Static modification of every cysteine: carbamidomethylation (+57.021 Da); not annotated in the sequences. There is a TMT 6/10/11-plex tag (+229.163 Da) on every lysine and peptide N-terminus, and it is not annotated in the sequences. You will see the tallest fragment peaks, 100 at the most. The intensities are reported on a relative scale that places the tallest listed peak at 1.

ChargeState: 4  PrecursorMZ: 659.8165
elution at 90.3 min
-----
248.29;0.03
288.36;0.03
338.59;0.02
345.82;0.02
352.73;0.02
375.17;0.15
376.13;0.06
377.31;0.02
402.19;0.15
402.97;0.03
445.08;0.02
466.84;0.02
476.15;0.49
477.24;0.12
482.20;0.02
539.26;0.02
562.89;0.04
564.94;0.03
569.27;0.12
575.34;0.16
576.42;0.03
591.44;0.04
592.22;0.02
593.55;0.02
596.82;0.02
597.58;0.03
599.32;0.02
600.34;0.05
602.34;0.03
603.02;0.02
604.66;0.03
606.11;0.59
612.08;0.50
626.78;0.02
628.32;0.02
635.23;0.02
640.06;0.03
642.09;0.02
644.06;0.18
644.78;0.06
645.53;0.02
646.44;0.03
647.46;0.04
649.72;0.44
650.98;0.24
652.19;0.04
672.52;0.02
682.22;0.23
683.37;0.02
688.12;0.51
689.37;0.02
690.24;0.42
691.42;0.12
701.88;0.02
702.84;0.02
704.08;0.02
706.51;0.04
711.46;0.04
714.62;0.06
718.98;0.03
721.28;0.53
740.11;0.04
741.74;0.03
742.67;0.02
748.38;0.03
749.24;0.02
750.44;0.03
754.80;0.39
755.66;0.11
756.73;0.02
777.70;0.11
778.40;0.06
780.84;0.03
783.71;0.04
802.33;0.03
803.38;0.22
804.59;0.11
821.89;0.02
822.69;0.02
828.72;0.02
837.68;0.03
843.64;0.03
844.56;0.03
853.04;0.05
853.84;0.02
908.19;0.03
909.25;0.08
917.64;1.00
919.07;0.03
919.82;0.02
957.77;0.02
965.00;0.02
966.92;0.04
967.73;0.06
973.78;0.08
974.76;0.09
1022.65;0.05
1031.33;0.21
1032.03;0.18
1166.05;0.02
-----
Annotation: {"y_3": 375.17, "y_7(2+) or b_5(2+)": 402.19, "y_4": 476.15, "y_4 M+1": 477.24, "y_5": 575.34, "y_5 M+1": 576.42, "y_16(3+)": 612.08, "y_6": 690.24, "y_6 M+1": 691.42, "b_12(2+)": 802.33, "y_7 or b_5": 803.38, "y_16(2+) or b_14(2+)": 917.64, "y_17(2+)": 966.92, "b_16(2+)": 1031.33}
ID: NSCIVCNMGHSNTEIDVTSLR
Match probability: 0.99
PTMs: only the fixed ones | Formula: C103[13C]4H179N32[15N]O38S3 | Monoisotopic mass: 2635.2355 Da | Explained intensity: 38% | Protein: S-adenosylhomocysteine hydrolase-like protein 1 (AHCYL1, O43865) | Residues: 390-410 | Protein's organism: Homo sapiens | Neutral mass: 2635.237 Da | Stretches of unproven order: N1-I4, C6-N12, T13-I15, S19-R21

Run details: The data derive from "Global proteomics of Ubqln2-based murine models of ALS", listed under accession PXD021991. Species in the dataset: Homo sapiens and Mus musculus. Urea lysis, reduction/alkylation, methanol-chloroform precipitation, LysC/trypsin digestion, TMT10-plex labelling, basic-pH reversed-phase fractionation (12 fractions), nanoLC C18 with SPS-MS3 on an Orbitrap Fusion. The sample: material: hippocampus; tmt channels: Ubqln2 knockout and wild type littermates mixed; method: TMT10-plex SPS-MS3, Orbitrap Fusion; fraction: 4. Enzyme used for proteolysis: trypsin. Fragmented by CID. Fragment tolerance: 0.5 m/z.